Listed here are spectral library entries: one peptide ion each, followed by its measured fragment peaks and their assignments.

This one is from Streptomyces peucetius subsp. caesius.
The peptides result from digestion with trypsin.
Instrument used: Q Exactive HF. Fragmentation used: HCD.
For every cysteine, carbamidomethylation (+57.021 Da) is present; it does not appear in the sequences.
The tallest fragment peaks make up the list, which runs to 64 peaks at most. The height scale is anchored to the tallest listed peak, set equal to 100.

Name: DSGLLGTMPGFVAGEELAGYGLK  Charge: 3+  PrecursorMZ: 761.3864
159.077 10 int(GT)
171.113 14 int(GL)
172.108 13
175.119 8
185.056 33 b2-H2O
187.071 24 int(GE)
203.067 9 b2
214.083 13
219.149 8
241.082 8 int(EE-H2O)
242.077 87 b3-H2O
254.150 11 int(LGT-H2O)
258.109 12 int(AGE)
258.145 20 int(SGL)
259.091 8 int(EE)
260.088 66 b3
260.197 12 y2
272.160 12 int(LGT)
274.155 23
278.114 19 int(GYG)
302.150 51 int(PGF)
316.115 13 int(GEE)
317.218 47 y3
327.165 9
328.150 8
343.124 8
345.177 43 a4
349.150 8 int(AGYG)
355.162 10 b4-H2O
363.203 9
373.172 62 b4
373.224 32
387.152 8 int(AGEE)
401.219 27 int(PGFV)
405.195 8
434.243 10
444.262 9
458.260 11 a5
472.256 22 int(PGFVA)
480.283 28 y4
486.259 20 b5
537.304 86 y5
576.310 9
608.341 77 y6
626.318 21 b7-H2O
644.332 10 b7
658.320 12
675.371 7
721.427 49 y7
739.345 9
754.394 11 y15(2+)
757.355 25 b8-H2O
775.362 9 b8
787.363 13
850.469 39 y8
911.436 8 b10-H2O
929.441 9 b10
979.513 19 y9
1036.533 100 y10
1058.497 17 b11-H2O
1076.500 11 b11
1107.569 87 y11
1206.641 22 y12
1507.793 19 y15
Est. probability: 0.99

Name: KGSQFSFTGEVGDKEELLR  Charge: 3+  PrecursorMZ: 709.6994
147.113 11
158.093 16 y1-NH3
159.077 12 int(TG)
169.098 26 b2-NH3
175.119 91 y1
183.113 12
185.093 14
186.124 16 b2
187.072 16 int(GE)
197.129 15
198.088 17 int(SQ-H2O)
201.124 14
207.114 13
214.119 17
216.099 16 int(SQ)
224.340 23
226.119 18
240.135 22
244.093 14
244.166 19
247.111 17
256.202 28
283.140 12
288.121 11 int(TGE)
288.203 13 y2
324.229 12
377.203 15
394.237 15 y6(2+)
401.288 12 y3
429.248 12
480.263 28 y8(2+)
496.270 11
529.794 21 y9(2+)
530.333 41 y4
622.831 13 y11(2+)
635.318 17 b6
659.376 59 y5
660.371 17
674.357 13
692.357 15
692.489 12
693.338 20
693.466 18
746.887 12 y13(2+)
782.382 23 b7
787.468 53 y6
790.404 19 y14(2+)
863.933 15 y15(2+)
883.431 16 b8
891.471 24
902.490 19 y7
916.486 12
940.459 26 b9
959.517 100 y8
991.530 15
1000.488 15
1058.589 33 y9
1069.505 43 b10
1070.494 22
1075.590 11
1135.539 19
1244.653 27 y11
1245.638 19
1345.682 22 y12
Est. probability: 0.99

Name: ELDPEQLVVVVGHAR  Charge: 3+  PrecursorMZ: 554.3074
115.087 7
120.081 18
129.066 15
129.102 6
141.066 9
143.082 6
143.118 6
145.098 15
170.118 7
171.149 16 int(VV-CO)
173.092 12
175.119 29 y1
185.092 8 int(DP-CO)
185.165 9 int(LV-CO)
192.111 6 y3(2+)
197.129 84
199.108 23 int(PE-CO)
199.144 10 int(VV)
213.087 11 int(DP)
213.160 7 int(LV)
215.140 64 a2
220.622 10 y4(2+)
225.124 43 b2-H2O
227.102 33 int(PE)
240.097 8 int(EQ-H2O)
242.150 10 int(QL)
246.156 13 y2
258.108 8 int(EQ)
270.155 10 y5(2+)
301.520 10
319.690 6 y6(2+)
329.153 8
340.150 9 b3-H2O
341.218 8 int(QLV)
342.130 11 int(DPE)
353.182 6 int(EQL-H2O)
355.162 61 int(PEQ)
363.196 8
369.219 6
371.193 6 int(EQL)
383.215 11 y3
440.237 84 y4
468.248 36 int(PEQL)
470.189 12 int(DPEQ)
530.324 8
539.308 83 y5
563.275 13
567.318 25 int(PEQLV)
577.273 9
583.276 17
634.308 15
638.375 73 y6
666.380 14 int(PEQLVV)
682.337 7
705.351 22
731.340 7
737.443 100 y7
804.424 10
805.424 11
819.356 7
825.399 6 b7
836.513 62 y8
949.598 24 y9
1077.644 16 y10
Est. probability: 0.98

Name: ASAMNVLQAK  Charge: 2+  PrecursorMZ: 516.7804
72.081 26 immonium V
83.061 8
84.045 7 immonium Q-NH3
84.081 16 immonium K-NH3
86.097 56 immonium L/I
87.056 6 immonium N
101.071 14 immonium Q
104.053 27 immonium M
110.072 22
113.071 11
115.087 6
120.081 9
127.087 24
129.103 22 y1-H2O
130.086 11 y1-NH3
131.082 37 a2
136.076 9
141.066 17 b2-H2O
141.102 6
143.117 8
147.113 14 y1
157.134 11
158.092 7
159.077 30 b2
167.081 18
175.090 22 int(AM-CO)
175.119 27
184.108 6
185.129 7
186.124 12 int(NV-CO)
199.108 7
201.123 8 y2-NH3
203.085 6 int(AM)
212.103 100 b3-H2O
214.119 15 int(NV)
218.150 22 y2
224.515 5
226.156 7
230.114 18 b3
242.151 7 int(LQ)
244.130 20
246.091 11 int(MN)
261.156 6
285.155 10
288.203 47
305.183 5
311.172 15
313.187 7 int(LQA)
317.128 8 int(AMN)
327.203 8 int(NVL)
328.198 15 y3-H2O
329.180 14 y3-NH3
345.159 8 int(MNV)
346.208 18 y3
438.236 7
459.293 42 y4
500.280 6
558.360 19 y5
655.380 8 y6-NH3
672.405 47 y6
725.431 41
803.444 19 y7
804.457 7
874.482 9 y8
Est. probability: 0.99